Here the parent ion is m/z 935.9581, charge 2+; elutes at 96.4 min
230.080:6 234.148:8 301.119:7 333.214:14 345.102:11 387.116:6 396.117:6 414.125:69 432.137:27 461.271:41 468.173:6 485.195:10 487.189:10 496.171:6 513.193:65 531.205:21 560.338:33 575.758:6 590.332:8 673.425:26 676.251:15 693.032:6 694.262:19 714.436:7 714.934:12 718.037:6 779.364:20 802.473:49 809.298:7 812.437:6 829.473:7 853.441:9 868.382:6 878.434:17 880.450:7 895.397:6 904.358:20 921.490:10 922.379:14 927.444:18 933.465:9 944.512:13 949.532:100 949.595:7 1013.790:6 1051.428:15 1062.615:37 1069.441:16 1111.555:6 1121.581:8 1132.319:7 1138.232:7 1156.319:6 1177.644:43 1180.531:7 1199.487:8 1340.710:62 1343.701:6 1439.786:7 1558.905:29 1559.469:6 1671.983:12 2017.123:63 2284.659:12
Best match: DDNSVYDLFELVQVSK (confidence 0.99)
Calculated monoisotopic mass: 1869.8996 Da | Mass error: +1.1 ppm | Measured neutral mass: 1869.902 Da | Residues whose order the peaks leave open: D2-N3, S15-K16
Fragment assignments:
234.148,y2
333.214,y3
345.102,b3
414.125,b4-H2O
432.137,b4
461.271,y4
513.193,b5-H2O
531.205,b5
560.338,y5
673.425,y6
676.251,b6-H2O
694.262,b6
802.473,y7
809.298,b7
878.434,y15(2+)
904.358,b8-H2O
922.379,b8
927.444,prec-NH3(2+)
949.532,y8
1051.428,b9-H2O
1062.615,y9
1069.441,b9
1177.644,y10
1340.710,y11
1439.786,y12

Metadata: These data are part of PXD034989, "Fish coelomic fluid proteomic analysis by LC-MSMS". Digestion: trypsin. The data come from timsTOF Pro.